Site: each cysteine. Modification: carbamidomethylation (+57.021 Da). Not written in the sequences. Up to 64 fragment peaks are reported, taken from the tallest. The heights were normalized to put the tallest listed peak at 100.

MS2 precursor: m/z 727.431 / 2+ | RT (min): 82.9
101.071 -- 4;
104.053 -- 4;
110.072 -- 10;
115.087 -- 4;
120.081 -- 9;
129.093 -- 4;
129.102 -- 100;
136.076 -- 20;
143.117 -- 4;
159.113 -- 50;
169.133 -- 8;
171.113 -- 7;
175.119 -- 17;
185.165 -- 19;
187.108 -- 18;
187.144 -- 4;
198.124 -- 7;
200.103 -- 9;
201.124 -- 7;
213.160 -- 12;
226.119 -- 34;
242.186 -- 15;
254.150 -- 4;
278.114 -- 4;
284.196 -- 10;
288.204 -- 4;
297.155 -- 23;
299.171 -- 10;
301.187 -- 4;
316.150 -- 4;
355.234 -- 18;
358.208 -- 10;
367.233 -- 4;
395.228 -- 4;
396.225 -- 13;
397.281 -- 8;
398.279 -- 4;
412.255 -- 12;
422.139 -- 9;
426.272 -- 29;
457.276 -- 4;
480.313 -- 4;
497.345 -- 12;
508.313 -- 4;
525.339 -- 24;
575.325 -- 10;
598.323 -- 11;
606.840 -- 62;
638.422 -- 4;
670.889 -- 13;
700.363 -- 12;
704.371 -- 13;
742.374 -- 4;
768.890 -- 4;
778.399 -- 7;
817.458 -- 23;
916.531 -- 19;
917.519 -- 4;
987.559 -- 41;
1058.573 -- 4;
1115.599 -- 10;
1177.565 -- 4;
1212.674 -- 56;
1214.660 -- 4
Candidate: IKPQAVIETLWR [very high, 99%]
Calculated mass: 1452.8453 Da; Matched intensity: 40%; Cleavages seen: 8 of 11; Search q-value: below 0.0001; Protein's organism: Escherichia coli; Precursor neutral mass: 1452.847 Da
Fragment annotation: 101.071 [Q immonium], 175.119 [y(1)+], 242.186 [b(2)+], 284.196 [internal AVI], 297.155 [internal PQA], 299.171 [internal QAV], 367.233 [b(7)-NH3++], 396.225 [internal PQAV], 412.255 [internal QAVI], 575.325 [y(4)+], 598.323 [y(10)-NH3++], 606.840 [y(10)++], 670.889 [y(11)++], 704.371 [y(5)+], 817.458 [y(6)+], 916.531 [y(7)+], 987.559 [y(8)+], 1212.674 [y(10)+]

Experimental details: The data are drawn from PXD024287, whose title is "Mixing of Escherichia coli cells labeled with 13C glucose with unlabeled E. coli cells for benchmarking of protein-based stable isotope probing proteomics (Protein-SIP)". This sample is of Escherichia coli origin. Proteins were subjected to digestion with trypsin. Mass spectrometer: Q Exactive Plus. Fragmentation method: HCD.